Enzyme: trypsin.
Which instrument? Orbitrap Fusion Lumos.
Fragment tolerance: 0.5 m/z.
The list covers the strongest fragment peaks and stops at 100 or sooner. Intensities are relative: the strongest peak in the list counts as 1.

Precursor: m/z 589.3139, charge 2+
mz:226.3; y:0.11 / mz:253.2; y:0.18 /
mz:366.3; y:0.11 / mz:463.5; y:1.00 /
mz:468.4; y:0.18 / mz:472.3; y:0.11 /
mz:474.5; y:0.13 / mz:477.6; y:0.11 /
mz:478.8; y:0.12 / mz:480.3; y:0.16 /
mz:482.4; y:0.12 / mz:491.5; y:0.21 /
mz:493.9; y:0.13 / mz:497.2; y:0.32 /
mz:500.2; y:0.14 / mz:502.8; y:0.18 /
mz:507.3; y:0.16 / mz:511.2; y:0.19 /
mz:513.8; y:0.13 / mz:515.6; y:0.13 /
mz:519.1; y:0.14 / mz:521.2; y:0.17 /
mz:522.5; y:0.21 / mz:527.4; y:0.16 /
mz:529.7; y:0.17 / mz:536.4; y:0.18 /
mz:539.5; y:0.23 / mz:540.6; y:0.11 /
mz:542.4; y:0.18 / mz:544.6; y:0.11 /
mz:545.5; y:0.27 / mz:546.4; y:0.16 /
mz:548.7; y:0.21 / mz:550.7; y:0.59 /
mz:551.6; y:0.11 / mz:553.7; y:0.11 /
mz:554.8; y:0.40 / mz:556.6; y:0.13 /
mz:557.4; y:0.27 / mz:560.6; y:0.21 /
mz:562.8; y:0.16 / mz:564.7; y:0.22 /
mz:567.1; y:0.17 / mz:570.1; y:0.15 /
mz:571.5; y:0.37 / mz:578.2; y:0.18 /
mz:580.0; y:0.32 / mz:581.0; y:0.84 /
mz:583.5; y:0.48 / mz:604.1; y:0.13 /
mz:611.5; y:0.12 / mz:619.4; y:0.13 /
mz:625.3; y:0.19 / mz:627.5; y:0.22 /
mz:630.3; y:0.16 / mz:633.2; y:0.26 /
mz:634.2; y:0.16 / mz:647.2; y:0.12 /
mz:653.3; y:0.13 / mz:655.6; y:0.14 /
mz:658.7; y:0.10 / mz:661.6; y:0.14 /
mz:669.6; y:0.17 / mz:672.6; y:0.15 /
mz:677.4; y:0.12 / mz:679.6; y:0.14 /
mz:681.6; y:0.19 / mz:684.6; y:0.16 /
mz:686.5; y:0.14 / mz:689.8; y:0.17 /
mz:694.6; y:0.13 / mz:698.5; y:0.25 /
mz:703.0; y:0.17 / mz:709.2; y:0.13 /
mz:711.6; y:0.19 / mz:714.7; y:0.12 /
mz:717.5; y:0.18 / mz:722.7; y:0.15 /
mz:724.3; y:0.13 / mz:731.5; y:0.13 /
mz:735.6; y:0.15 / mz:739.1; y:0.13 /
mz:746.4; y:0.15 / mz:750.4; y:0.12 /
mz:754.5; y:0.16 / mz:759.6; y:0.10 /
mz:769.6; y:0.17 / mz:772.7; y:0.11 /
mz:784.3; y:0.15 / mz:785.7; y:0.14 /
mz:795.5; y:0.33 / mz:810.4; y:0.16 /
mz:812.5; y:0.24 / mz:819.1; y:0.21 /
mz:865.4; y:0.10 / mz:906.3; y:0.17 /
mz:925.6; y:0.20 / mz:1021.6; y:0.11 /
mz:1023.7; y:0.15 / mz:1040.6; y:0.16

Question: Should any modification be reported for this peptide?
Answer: None to report.

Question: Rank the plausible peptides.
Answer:
1. HDINAGAARPR (prob. 99%)

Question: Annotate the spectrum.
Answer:
463.5 → y9^2
580.0 → precursor-18^2
698.5 → y7
812.5 → y8
627.5 → y6
925.6 → y9
253.2 → b2
480.3 → b4
1040.6 → y10
750.4 → b8
366.3 → b3

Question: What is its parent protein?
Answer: EF-hand domain-containing protein D1 (EFHD1, A0A6J0T393), residues 72 to 82.

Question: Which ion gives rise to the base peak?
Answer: The peak at m/z 463.5 is the ion y9^2, which here means the last 9 residues (INAGAARPR), charge 2+.

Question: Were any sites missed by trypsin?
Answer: No, none.

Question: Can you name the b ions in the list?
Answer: b2, b3, b4 and b8.